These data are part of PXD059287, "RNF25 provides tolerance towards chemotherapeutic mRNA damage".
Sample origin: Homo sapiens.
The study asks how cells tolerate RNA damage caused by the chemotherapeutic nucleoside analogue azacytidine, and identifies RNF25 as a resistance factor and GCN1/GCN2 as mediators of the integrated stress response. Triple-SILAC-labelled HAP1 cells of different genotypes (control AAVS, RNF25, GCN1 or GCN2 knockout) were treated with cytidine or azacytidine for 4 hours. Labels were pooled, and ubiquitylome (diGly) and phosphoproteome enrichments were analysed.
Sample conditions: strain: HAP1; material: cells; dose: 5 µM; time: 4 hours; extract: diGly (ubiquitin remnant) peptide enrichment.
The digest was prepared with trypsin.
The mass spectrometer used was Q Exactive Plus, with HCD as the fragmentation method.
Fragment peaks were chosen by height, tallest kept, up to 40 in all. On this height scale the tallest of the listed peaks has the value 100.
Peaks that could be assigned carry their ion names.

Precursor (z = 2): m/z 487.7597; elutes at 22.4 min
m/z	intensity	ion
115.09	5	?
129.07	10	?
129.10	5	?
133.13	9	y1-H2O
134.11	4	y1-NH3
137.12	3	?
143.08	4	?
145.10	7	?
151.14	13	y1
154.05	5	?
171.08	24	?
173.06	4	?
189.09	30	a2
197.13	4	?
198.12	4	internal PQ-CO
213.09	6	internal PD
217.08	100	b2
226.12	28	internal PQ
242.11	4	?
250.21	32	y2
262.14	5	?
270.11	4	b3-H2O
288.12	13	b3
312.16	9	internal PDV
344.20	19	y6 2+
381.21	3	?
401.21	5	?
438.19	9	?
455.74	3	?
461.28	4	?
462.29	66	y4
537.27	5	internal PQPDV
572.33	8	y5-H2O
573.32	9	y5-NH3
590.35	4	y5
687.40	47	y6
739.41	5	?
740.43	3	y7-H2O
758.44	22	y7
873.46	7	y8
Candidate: TDAPQPDVK[+4.0251]
Match confidence: 99%
Other contenders: none
PTMs: a SILAC label on K9; Error: +3.1 ppm; Intensity explained: 80%; Bond coverage: 7 of 8; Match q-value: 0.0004; From protein: Calnexin (CANX, P27824); Protein's organism: Homo sapiens